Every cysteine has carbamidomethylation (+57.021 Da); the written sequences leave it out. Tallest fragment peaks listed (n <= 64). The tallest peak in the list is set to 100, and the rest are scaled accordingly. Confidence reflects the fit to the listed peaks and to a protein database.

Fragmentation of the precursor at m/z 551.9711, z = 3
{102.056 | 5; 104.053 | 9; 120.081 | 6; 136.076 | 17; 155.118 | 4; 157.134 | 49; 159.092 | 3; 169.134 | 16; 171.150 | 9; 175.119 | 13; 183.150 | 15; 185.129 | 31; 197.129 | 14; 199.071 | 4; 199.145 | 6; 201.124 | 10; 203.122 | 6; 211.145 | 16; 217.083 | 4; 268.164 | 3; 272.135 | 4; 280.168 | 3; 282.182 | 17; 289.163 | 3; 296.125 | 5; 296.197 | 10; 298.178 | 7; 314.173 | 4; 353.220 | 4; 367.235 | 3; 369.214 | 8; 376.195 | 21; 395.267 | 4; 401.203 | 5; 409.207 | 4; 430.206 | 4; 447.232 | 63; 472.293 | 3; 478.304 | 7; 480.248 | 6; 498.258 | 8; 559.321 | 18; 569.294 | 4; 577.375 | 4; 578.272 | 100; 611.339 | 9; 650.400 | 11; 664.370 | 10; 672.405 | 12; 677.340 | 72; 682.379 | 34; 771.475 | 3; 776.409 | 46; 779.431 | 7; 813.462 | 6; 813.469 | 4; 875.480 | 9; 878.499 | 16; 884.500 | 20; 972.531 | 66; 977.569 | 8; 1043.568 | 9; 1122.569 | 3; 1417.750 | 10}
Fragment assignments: imm. E = 102.056 | imm. M = 104.053 | a2 = 157.134 | int PV-CO = 169.134 | int VV-CO = 171.150 | y1 = 175.119 | int PL-CO = 183.150 | b2 = 185.129 | int PV = 197.129 | int ES-H2O = 199.071 | int VV = 199.145 | int PL = 211.145 | int ES = 217.083 | int APV = 268.164 | y2-NH3 = 272.135 | int SPL-H2O = 280.168 | int PLA = 282.182 | y2 = 289.163 | int PVV = 296.197 | int SPL = 298.178 | b3 = 314.173 | int APVV = 367.235 | int SPLA = 369.214 | y3 = 376.195 | int PVVV = 395.267 | b4 = 401.203 | y4-NH3 = 430.206 | y4 = 447.232 | int PLAPV = 478.304 | b5-H2O = 480.248 | b5 = 498.258 | int PLAPVV = 577.375 | y5 = 578.272 | b6 = 611.339 | b7-H2O = 664.370 | y6 = 677.340 | b7 = 682.379 | y7 = 776.409 | b8 = 779.431 | y8 = 875.480 | b9 = 878.499 | y9 = 972.531 | b10 = 977.569 | y10 = 1043.568
Call: ALESPLAPVVVMASNR (confidence 99%)
Chemical formula: C72H124N20O22S
Theoretical neutral mass: 1652.8920 Da
Matched intensity: 83%
Backbone bonds with an ion: 14 of 15
Protein: RuvB-like helicase (Tb04.29M18.640, Q583J3)
Protein's organism: Trypanosoma brucei

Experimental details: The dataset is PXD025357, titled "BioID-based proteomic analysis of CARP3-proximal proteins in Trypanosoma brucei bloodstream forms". Organism(s): Trypanosoma brucei. Sample conditions: material: cells; time: bloodstream form. Digest: trypsin. Run on Q Exactive. The peak lists were processed by MaxQuant, which moves fragments of known charge to their 1+ m/z.